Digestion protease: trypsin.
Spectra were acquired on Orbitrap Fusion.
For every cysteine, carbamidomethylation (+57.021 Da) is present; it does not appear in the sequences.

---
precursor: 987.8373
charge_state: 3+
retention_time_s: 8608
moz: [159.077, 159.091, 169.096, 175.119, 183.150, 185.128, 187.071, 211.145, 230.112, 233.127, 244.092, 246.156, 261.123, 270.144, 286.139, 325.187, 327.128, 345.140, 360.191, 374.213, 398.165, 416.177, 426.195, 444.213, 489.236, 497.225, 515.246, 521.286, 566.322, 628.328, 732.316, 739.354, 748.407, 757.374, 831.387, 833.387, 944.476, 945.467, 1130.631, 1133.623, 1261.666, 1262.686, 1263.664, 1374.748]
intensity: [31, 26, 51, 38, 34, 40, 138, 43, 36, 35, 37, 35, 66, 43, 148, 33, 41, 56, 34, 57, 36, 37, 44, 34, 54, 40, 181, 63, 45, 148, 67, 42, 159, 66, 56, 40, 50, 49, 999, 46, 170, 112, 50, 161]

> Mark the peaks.
175.119 (y1 +R), 246.156 (y2 +A), 374.213 (y3 +Q), 521.286 (y4 +F), 748.407 (y6 +NL), 1130.631 (y10), 1261.666 (y11 +M), 1374.748 (y12 +L), 187.071 (b2 +DA), 286.139 (b3 +V), 444.213 (b5 +SA), 515.246 (b6 +A), 628.328 (b7 +L), 757.374 (b8 +E), 426.195 (b5-H2O), 739.354 (b8-H2O), 159.077 (a2), 169.096 (int. PA), 185.128 (int. AL), 230.112 (int. SAA), 233.127 (int. PY-CO), 244.092 (int. EGG), 261.123 (int. PY), 270.144 (int. PAT), 360.191 (int. PYV), 489.236 (int. EPYV)

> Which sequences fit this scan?
DAVSAALEPYVEGGEVLMPATINLFQAR (prob. 99%)

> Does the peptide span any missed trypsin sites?
The peptide contains none.

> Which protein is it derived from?
Methyltransferase, UbiE/COQ5 family (SPO2042, Q5LRT2, Ruegeria pomeroyi), residues 253 to 280.